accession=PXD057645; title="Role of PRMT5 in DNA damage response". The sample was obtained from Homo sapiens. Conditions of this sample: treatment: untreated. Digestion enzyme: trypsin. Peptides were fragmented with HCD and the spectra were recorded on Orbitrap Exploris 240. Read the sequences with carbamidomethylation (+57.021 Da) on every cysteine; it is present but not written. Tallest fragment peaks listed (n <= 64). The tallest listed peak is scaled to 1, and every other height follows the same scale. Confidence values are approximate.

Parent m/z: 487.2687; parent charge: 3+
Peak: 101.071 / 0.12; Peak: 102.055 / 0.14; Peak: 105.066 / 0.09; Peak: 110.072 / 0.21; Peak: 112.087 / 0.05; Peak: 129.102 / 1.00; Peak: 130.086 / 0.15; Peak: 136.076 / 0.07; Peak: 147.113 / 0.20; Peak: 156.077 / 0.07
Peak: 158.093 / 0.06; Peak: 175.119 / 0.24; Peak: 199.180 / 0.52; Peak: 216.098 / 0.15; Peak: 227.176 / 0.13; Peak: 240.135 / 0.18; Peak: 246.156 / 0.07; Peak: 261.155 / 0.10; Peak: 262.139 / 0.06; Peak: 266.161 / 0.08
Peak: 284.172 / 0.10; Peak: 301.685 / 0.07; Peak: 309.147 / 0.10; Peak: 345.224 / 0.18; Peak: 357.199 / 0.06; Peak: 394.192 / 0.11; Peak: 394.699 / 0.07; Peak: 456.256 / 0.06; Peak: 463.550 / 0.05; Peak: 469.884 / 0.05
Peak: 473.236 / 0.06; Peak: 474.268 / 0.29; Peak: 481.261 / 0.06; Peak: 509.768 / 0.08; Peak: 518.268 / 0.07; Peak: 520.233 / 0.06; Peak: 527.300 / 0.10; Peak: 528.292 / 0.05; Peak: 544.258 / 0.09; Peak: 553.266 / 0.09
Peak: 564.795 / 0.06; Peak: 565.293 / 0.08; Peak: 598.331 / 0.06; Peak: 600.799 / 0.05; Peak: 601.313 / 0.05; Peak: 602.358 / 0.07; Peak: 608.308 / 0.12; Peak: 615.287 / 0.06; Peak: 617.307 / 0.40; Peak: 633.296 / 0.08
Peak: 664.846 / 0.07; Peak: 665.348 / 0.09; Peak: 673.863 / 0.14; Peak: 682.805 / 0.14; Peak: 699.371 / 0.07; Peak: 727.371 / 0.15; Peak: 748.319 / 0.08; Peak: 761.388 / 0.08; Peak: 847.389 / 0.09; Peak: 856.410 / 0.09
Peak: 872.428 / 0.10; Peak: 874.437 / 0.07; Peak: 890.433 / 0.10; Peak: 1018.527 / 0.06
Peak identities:
* 147.113 = y1 +K
* 284.172 = y2 +H
* 518.268 = y4 +AY
* 633.296 = y5 +D
* 761.388 = y6 +K
* 890.433 = y7 +E
* 1018.527 = y8 +K
* 509.768 = y8^2
* 617.307 = y10^2 +SQ
* 673.863 = y11^2 +L
* 227.176 = b2 +LL
* 129.102 = y1-18
* 130.086 = y1-17
* 266.161 = y2-18
* 615.287 = y5-18
* 872.428 = y7-18
* 564.795 = y9-18^2
* 565.293 = y9-17^2
* 608.308 = y10-18^2
* 664.846 = y11-18^2
* 665.348 = y11-17^2
* 199.180 = a2
* 481.261 = prec-18^3
* 473.236 = internal-SQKE
* 101.071 = Q immonium
* 102.055 = E immonium
* 110.072 = H immonium
* 136.076 = Y immonium
Proposed peptides:
1. LLSQKEKDAYHK 99%
Molecular formula: C65H106N18O20
Theoretical neutral mass: 1458.7831 Da
Error: +0.8 ppm
Share of listed intensity explained: 56%
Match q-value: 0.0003
Precursor neutral mass: 1458.784 Da
Order not fixed by the main ion series: S3-Q4, A9-Y10